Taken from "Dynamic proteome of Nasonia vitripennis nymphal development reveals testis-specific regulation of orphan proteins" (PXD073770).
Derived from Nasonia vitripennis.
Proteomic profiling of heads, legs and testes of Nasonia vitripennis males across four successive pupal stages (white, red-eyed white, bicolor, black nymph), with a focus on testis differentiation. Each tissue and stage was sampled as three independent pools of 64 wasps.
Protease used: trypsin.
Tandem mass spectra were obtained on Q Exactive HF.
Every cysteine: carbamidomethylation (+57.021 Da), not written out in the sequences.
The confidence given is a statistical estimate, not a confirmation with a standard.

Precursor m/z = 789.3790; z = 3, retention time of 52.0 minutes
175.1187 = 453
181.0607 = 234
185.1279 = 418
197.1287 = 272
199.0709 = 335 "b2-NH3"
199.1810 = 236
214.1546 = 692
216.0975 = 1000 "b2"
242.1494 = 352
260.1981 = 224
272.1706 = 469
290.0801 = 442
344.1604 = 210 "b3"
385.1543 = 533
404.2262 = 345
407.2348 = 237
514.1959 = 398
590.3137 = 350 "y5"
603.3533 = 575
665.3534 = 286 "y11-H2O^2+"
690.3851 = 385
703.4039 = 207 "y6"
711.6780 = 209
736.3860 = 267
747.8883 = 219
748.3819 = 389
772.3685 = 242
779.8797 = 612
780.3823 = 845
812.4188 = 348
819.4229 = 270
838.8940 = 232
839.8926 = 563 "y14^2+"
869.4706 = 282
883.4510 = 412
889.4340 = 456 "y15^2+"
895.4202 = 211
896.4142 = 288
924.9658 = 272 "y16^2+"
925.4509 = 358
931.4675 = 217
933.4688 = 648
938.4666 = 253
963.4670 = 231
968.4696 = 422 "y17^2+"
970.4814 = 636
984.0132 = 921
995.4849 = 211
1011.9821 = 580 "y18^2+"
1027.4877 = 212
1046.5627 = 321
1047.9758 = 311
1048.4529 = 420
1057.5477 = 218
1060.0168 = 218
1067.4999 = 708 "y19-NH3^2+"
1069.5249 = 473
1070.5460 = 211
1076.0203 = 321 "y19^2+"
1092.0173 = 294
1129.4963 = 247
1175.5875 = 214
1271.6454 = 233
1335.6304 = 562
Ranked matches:
* SQQSSAVSDEECNKLISNLEK (prob. 90%)
Modifications: only the fixed ones
Calculated mass: 2365.1067 Da
Bond coverage: 8 of 20
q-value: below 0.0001
Precursor neutral mass: 2365.115 Da